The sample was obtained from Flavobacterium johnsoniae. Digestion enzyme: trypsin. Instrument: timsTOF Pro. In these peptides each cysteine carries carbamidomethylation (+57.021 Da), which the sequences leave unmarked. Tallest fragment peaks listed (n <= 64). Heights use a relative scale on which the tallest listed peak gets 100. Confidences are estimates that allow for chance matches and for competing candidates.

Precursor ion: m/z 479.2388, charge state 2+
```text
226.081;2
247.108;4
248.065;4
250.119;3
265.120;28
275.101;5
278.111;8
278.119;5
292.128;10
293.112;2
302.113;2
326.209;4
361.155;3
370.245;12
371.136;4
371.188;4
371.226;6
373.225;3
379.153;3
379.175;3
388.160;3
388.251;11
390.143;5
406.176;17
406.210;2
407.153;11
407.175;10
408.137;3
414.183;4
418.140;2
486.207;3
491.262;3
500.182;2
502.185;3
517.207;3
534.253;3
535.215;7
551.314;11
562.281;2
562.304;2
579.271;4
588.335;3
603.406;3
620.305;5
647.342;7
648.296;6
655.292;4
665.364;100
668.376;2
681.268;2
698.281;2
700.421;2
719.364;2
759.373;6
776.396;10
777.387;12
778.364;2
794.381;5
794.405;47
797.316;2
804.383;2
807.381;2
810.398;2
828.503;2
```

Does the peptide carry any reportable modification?
No, none to report.

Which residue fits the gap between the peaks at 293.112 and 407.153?
Observed 114.041, residue mass 114.043, matched to asparagine (N).

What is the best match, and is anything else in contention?
YENYQIK - 99%

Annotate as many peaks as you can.
int(NY-CO) at 250.119, a2 at 265.120, b2-H2O at 275.101, int(NY) at 278.111, int(YQ) at 292.128, b2 at 293.112, y3-H2O at 370.245, y3-NH3 at 371.226, y3 at 388.251, b3 at 407.153, int(ENYQ) at 535.215, y4 at 551.314, y5 at 665.364, b5 at 698.281, y6-H2O at 776.396, y6-NH3 at 777.387, y6 at 794.405